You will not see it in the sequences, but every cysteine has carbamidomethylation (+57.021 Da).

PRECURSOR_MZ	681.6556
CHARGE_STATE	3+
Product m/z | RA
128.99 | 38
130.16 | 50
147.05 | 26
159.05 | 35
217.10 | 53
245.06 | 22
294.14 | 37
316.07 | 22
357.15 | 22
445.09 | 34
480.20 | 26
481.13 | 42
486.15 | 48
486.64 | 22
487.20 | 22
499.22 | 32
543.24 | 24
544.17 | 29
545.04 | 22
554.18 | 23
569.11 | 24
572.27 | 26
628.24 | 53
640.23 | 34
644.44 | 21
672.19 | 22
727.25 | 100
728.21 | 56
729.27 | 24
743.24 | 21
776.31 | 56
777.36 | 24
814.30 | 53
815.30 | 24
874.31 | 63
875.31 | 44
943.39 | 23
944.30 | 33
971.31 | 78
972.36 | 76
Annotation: 147.05 -> y(1), 294.14 -> y(2), 480.20 -> y(4), 640.23 -> y(5), 727.25 -> y(6), 874.31 -> y(7), 971.31 -> y(8), 486.15 -> y(8)++, 499.22 -> b(5), 628.24 -> b(6), 814.30 -> b(7), 943.39 -> b(8), 128.99 -> y(1)-H2O, 159.05 -> immonium W, 728.21 -> y(6) M+1, 815.30 -> b(7) M+1
Possible identities:
1. DGVKVEWEEPFSCSVFK - 0.99
Mods: only the fixed ones | Formula: C93H135N21O29S | Theoretical neutral mass: 2041.9455 Da | Precursor error: -0.3 ppm | Bond coverage: 11 of 16 | Order not fixed by the main ion series: D1-V5, S14-V15

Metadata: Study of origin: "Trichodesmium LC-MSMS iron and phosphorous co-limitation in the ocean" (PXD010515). The biological source of the sample is Trichodesmium erythraeum IMS101. Sample conditions: strain: IMS101. enzyme=trypsin. For these measurements the instrument was Orbitrap Fusion. Fragments were measured at unit resolution, so match them within 0.5 m/z.